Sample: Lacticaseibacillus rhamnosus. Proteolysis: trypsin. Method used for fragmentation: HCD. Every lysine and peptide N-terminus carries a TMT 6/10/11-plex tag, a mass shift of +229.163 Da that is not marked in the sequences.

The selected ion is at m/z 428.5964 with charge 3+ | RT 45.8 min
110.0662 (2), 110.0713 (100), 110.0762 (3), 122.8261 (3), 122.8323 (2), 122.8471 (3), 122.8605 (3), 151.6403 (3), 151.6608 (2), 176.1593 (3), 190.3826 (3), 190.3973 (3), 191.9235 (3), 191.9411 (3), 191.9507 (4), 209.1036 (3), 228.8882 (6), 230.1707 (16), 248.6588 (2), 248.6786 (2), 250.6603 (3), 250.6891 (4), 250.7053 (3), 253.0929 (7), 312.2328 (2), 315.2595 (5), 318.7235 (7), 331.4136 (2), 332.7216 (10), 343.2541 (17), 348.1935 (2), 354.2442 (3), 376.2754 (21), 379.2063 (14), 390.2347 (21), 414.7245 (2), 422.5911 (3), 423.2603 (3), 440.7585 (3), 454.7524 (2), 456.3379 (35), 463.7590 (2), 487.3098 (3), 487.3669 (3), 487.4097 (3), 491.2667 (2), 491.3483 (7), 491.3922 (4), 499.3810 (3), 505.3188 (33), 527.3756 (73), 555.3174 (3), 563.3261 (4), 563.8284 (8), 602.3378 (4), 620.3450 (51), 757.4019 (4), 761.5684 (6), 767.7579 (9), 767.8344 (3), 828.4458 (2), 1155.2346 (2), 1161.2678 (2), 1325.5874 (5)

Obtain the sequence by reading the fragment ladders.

At charge 3+, a precursor m/z of 428.5964 gives a neutral mass of 1282.767 Da.

y series, C-terminal end first, starting from the mass of water plus a proton (19.018):
y1 376.2754: +357.2576 = K(+229.16)
y2 505.3188: +129.0434 = E
y3 620.3450: +115.0262 = D
y4 757.4019: +137.0569 = H
y5 828.4458: +71.0439 = A
Whole peptide (MH+) minus the last y ion: 455.33 = a mass that would fit L/I + L/I, after taking off the terminal +229.16

b fragments, read from the N-terminus, starting with one proton (1.007):
b1 343.2541: +342.2468 = L/I with the terminal +229.16
b2 456.3379: +113.0838 = L/I
b3 527.3756: +71.0377 = A

matched_peptide = ILAHDEK; calculated_mass = 1282.765 Da. The mass differences alone cannot distinguish L from I.

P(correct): 99%
Matched peaks: {"imm(H)": 110.0713, "internal-AH": 209.1036, "whole tag": 230.1707, "internal-HD": 253.0929, "a1": 315.2595, "b4^2+": 332.7216, "b1": 343.2541, "y1": 376.2754, "y4^2+": 379.2063, "b5^2+": 390.2347, "y5^2+": 414.7245, "p-H2O^3+": 422.5911, "b6^2+": 454.7524, "b2": 456.3379, "y2-H2O": 487.3098, "a3": 499.3810, "y2": 505.3188, "b3": 527.3756, "y3-H2O": 602.3378, "y3": 620.3450, "y4": 757.4019, "y5": 828.4458}